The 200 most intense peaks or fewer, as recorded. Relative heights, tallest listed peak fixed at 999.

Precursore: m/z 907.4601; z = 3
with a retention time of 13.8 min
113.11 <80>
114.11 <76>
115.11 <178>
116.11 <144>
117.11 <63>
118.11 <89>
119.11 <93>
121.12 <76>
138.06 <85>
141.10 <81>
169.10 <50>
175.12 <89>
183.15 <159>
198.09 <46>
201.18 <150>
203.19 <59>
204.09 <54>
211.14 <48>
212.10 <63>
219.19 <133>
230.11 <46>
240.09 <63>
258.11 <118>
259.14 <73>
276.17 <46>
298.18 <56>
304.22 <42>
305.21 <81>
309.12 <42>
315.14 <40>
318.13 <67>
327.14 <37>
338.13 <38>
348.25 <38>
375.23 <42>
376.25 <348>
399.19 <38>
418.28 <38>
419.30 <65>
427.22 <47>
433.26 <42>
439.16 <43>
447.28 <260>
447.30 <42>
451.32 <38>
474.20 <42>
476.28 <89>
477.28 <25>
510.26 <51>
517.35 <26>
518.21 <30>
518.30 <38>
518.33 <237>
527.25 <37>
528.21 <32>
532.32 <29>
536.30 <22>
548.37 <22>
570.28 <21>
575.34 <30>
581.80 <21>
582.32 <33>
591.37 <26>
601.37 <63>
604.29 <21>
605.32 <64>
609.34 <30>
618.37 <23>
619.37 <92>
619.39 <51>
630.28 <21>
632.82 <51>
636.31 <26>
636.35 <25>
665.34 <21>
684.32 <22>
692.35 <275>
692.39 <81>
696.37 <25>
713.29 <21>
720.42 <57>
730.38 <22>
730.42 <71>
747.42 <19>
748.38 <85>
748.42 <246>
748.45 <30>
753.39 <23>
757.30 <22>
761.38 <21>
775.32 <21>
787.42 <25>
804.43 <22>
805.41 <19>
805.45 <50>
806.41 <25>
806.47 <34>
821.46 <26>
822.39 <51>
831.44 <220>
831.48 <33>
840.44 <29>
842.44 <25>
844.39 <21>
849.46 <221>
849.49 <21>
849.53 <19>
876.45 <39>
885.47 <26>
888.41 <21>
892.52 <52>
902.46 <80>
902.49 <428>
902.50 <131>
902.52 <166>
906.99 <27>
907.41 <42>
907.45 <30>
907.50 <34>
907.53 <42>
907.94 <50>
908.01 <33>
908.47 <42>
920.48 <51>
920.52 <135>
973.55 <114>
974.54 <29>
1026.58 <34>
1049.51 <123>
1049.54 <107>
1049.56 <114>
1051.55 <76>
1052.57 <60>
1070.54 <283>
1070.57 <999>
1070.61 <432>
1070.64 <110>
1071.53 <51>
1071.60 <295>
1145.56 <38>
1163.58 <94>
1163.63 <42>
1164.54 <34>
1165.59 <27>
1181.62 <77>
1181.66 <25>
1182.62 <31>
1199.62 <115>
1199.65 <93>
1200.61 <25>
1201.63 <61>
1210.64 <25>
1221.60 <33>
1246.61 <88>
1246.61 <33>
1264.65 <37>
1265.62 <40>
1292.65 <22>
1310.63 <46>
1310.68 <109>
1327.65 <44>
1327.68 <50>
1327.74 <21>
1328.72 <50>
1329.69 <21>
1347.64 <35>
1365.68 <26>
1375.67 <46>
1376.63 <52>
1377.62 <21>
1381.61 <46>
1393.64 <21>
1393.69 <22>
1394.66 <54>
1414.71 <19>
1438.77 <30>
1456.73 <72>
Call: [+304.2054]-AAATETAENTEQEPAPISETVTR (0.99)
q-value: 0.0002 | Taxon: Arachis hypogaea
Peak identities: 113.11 reporter ion, 114.11 reporter ion, 115.11 reporter ion, 116.11 reporter ion, 117.11 reporter ion, 118.11 reporter ion, 119.11 reporter ion, 121.12 reporter ion, 169.10 int(PA), 175.12 y1+, 183.15 int(PI-CO), 211.14 int(PI), 230.11 int(EQ-CO), 258.11 int(EQ), 259.14 y2-NH3+, 276.17 y2+, 305.21 cleaved tag, 318.13 int(SET), 348.25 a1+, 375.23 y3+, 376.25 b1+, 419.30 a2+, 427.22 int(PISE), 447.28 b2+, 476.28 y4+, 477.28 y4+ M+1, 518.33 b3+, 591.37 a4+, 605.32 y5+, 619.37 b4+, 692.35 y6+, 730.42 b5-H2O+, 748.42 b5+, 787.42 y7-H2O+, 805.45 y7+, 831.44 b6-H2O+, 849.46 b6+, 885.47 y8-NH3+, 902.49 b7-H2O+, 902.50 y8+, 907.45 precursor+++, 920.48 b7+, 973.55 y9+, 974.54 y9+ M+1, 1049.54 b8+, 1070.57 y10+, 1145.56 b9-H2O+, 1163.58 b9+, 1164.54 y22-NH3++, 1181.62 y11-H2O+, 1182.62 y11-H2O+ M+1, 1199.62 y11+, 1200.61 y11+ M+1, 1246.61 b10-H2O+, 1264.65 b10+, 1310.68 y12-NH3+, 1327.68 y12+, 1365.68 a11+, 1375.67 b11-H2O+, 1376.63 b11-NH3+, 1393.69 b11+, 1456.73 y13+

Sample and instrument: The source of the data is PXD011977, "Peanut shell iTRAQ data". Origin (species): Arachis hypogaea. The sample: run type: fraction series; material: shell; extract: high-pH reversed-phase peptide fraction; itraq channels: mixed treatment conditions. Digestion enzyme: trypsin. Run on TripleTOF 5600.